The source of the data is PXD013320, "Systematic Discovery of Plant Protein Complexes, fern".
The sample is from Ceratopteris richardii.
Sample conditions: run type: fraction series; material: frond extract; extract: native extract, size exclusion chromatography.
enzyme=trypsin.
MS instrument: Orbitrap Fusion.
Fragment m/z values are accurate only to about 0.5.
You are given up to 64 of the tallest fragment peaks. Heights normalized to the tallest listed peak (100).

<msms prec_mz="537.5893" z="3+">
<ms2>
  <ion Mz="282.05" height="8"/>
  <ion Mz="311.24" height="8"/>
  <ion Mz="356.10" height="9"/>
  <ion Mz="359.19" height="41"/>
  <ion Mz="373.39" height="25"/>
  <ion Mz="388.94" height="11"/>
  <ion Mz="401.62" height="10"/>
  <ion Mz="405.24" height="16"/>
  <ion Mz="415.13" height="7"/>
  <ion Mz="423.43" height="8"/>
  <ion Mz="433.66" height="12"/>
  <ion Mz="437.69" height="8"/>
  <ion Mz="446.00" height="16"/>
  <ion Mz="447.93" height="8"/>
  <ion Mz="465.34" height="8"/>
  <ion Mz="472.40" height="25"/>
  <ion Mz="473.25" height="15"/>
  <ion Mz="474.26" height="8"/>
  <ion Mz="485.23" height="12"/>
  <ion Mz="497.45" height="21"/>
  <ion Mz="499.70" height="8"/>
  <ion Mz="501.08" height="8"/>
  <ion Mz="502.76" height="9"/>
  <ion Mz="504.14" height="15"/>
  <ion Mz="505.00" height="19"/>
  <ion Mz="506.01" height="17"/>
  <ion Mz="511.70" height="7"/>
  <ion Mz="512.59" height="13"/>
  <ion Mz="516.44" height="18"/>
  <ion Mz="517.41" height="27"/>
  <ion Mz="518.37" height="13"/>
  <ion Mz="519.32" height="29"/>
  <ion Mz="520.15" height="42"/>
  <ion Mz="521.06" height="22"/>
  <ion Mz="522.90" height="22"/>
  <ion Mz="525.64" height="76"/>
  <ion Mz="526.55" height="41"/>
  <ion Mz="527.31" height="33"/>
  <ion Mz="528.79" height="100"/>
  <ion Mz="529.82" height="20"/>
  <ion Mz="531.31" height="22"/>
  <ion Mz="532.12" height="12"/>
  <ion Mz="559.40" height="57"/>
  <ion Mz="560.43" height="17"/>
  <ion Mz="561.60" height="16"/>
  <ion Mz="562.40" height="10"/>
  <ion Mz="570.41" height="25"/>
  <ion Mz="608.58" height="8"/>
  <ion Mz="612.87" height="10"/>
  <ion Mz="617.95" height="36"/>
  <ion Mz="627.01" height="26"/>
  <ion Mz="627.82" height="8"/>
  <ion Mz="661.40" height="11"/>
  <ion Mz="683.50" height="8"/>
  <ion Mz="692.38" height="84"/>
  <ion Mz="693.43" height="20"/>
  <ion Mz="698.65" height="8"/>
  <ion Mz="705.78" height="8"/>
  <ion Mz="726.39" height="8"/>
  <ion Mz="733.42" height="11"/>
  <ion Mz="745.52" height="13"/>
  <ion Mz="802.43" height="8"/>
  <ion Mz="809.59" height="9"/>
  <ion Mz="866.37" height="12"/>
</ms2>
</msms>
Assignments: 359.19 y3, 405.24 b8(2+), 433.66 b9(2+), 472.40 y4, 559.40 y5, 560.43 y5 13C, 570.41 b11(2+), 608.58 y12(2+), 617.95 b12-H2O(2+), 627.01 b12(2+), 745.52 y6, 802.43 y7, 866.37 b9
Peptide: EHEVGDAAGWSLPSR (high)
PTMs: none
Theoretical neutral mass: 1609.7485 Da
Precursor error: -1.5 ppm
Residues whose order the peaks leave open: E1-E3, V4-A8, P13-R15